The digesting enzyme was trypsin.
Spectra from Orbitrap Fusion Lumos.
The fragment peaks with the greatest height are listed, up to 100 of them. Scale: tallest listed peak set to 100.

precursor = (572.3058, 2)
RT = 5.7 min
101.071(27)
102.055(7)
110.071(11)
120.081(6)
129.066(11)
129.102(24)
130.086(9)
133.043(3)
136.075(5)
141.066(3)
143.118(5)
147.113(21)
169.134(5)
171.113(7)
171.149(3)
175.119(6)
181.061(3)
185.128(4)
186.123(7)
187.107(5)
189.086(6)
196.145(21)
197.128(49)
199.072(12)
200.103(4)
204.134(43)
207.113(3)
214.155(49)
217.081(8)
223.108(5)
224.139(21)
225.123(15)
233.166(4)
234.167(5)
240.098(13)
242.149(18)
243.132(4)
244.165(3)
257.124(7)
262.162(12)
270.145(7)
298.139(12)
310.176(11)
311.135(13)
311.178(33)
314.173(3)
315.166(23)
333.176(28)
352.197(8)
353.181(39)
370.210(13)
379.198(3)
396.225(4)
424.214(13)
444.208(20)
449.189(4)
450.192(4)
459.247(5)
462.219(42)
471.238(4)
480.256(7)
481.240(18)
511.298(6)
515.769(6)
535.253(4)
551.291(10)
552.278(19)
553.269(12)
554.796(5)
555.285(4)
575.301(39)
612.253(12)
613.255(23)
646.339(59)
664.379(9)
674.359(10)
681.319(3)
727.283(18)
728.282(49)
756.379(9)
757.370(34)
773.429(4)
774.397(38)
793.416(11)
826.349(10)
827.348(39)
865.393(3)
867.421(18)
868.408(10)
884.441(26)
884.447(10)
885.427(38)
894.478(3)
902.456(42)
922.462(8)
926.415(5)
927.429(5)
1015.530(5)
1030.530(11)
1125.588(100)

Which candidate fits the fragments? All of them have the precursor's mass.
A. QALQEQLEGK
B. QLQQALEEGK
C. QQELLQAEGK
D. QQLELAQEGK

The peptide is QLQQALEEGK (B).

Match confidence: high, 99%
Peak labels: 147.113: y1, 204.134: y2, 333.176: y3, 462.219: y4, 575.301: y5, 646.339: y6, 774.397: y7, 902.456: y8, 1015.530: y9, 242.149: b2, 370.210: b3, 129.102: y1-18, 130.086: y1-17, 186.123: y2-18, 187.107: y2-17, 315.166: y3-18, 444.208: y4-18, 757.370: y7-17, 884.447: y8-18, 885.427: y8-17, 224.139: b2-18, 225.123: b2-17, 352.197: b3-18, 353.181: b3-17, 480.256: b4-18, 481.240: b4-17, 551.291: b5-18, 552.278: b5-17, 664.379: b6-18, 793.416: b7-18, 922.462: b8-18, 101.071: a1, 214.155: a2, 185.128: AL internal, 200.103: QA internal, 243.132: LE internal, 257.124: QQ internal, 314.173: ALE internal, 102.055: immonium E